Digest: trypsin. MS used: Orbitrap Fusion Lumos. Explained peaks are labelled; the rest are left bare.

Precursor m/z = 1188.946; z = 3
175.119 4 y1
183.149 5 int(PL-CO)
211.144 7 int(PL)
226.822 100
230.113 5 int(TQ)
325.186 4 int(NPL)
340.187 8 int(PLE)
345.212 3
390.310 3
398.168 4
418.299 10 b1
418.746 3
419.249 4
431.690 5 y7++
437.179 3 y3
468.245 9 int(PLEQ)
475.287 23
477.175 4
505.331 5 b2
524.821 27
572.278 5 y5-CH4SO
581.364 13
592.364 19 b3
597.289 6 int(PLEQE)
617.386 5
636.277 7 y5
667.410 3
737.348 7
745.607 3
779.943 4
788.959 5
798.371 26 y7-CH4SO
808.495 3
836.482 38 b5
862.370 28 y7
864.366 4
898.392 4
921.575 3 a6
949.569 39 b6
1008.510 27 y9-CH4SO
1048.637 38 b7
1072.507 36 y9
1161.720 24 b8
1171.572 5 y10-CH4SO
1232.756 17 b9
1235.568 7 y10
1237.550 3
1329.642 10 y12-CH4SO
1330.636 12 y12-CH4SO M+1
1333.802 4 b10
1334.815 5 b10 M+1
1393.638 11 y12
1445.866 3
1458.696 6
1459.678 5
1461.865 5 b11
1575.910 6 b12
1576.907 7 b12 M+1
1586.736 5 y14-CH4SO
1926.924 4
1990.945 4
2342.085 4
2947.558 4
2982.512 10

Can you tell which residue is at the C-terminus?
That is arginine (R).

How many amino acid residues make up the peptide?
29 amino acid residues.

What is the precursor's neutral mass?
The neutral mass is 3563.816 Da, from (m/z − 1.00728) × 3.

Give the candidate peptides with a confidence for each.
(tmtpro)-LSSPFLVLATQNPLEQEGTYPLPEAQM(ox)DR 0.99

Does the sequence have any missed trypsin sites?
Missed cleavages: none.

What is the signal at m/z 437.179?
The m/z 437.179 peak is y3, meaning the last 3 residues (MDR), charge 1+.

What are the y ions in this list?
y1, y3, y5, y7, y9, y10 and y12.

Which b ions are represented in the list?
b1, b2, b3, b5, b6, b7, b8, b9, b10, b11 and b12.